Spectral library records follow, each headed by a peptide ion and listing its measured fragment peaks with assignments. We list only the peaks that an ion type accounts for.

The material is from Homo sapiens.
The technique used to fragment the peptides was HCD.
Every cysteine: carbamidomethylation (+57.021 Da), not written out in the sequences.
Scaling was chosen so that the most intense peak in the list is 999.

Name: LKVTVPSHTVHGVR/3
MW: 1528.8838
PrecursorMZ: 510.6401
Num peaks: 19
110.073 171 imm(H)
173.130 195 internal VT-CO
175.120 58 y1
183.114 75 internal VT-H2O
201.125 157 internal VT
242.187 171 b2
341.258 91 b3
403.230 158 y7++
446.743 94 y8++
486.268 72 y9-H2O++
495.272 999 y9++
567.341 60 y5
595.323 66 y11++
644.868 84 y12++
645.367 89 y12++ iso1
668.389 230 y6
892.477 76 y8
971.521 78 y9-H2O
989.531 584 y9
Confidence in the match: 99%

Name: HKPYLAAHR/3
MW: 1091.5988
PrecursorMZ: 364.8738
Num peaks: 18
84.081 999 imm(K-NH3)
86.097 707 imm(L/I)
110.072 491 imm(H)
112.087 69 imm(R-NH3)
136.076 100 imm(Y)
175.119 386 y1
192.111 76 y3++
227.630 126 y4++
266.160 122 b2
284.173 78 y5++
312.177 171 y2
320.183 69 b5++
355.699 78 b6++
383.214 445 y3
414.229 95 y7++
454.252 893 y4
526.275 61 b4
567.335 165 y5
Confidence in the match: 99%

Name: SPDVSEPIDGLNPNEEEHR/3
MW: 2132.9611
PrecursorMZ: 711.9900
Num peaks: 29
157.097 138 a2
175.119 117 y1
185.092 124 b2
187.107 87 internal VS
213.087 173 internal PD
300.119 433 b3
312.179 84 y2
326.172 188 internal PID
371.193 249 a4
381.176 79 b4-H2O
399.187 231 b4
455.704 535 y7++
512.726 147 y8++
570.264 81 y4
597.250 121 b6-H2O
610.320 134 internal PIDGLN
615.262 152 b6
699.305 100 y5
760.360 496 y13++
813.346 142 y6
825.396 83 b8
859.892 91 y15-NH3++
868.401 147 y15++
868.904 194 y15++ iso1
910.401 999 y7
997.444 207 b10
1024.447 396 y8
1194.548 102 y10
1309.582 111 y11
Confidence in the match: 90%